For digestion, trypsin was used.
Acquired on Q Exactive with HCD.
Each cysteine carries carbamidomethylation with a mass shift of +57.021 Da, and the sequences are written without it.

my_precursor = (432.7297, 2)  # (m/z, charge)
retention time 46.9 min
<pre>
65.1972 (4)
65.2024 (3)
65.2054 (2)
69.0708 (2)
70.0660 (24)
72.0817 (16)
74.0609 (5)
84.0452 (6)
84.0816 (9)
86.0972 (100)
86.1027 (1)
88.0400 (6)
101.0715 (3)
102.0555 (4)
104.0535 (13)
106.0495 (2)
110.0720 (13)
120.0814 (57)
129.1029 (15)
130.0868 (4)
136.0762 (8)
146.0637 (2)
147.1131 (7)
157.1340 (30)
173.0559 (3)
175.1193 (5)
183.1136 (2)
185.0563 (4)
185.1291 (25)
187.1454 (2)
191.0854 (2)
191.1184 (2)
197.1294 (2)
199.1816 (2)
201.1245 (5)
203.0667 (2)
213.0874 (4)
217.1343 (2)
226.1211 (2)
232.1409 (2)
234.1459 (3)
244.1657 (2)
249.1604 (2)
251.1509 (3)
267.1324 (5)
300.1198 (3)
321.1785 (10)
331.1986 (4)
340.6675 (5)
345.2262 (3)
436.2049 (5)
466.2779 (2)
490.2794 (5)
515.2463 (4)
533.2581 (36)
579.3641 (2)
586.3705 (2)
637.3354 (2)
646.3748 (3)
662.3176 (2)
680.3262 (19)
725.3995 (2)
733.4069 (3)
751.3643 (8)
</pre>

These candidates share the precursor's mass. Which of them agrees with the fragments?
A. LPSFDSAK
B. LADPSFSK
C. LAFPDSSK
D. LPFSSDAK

The answer is C, LAFPDSSK. The b and y ions that match come to 2 for A, 6 for B, 10 for C and 2 for D.

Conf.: 99%
Annotation:
mz,ion
70.07,immonium P
84.08,immonium K-17
86.10,immonium L/I
88.04,immonium D
120.08,immonium F
129.10,y1-18
130.09,y1-17
147.11,y1
157.13,a2
185.06,int DS-18
185.13,b2
203.07,int DS
213.09,int PD
234.15,y2
267.13,y5(2+)
300.12,int PDS
321.18,y3
340.67,y6(2+)
436.20,y4
515.25,y5-18
533.26,y5
662.32,y6-18
680.33,y6
751.36,y7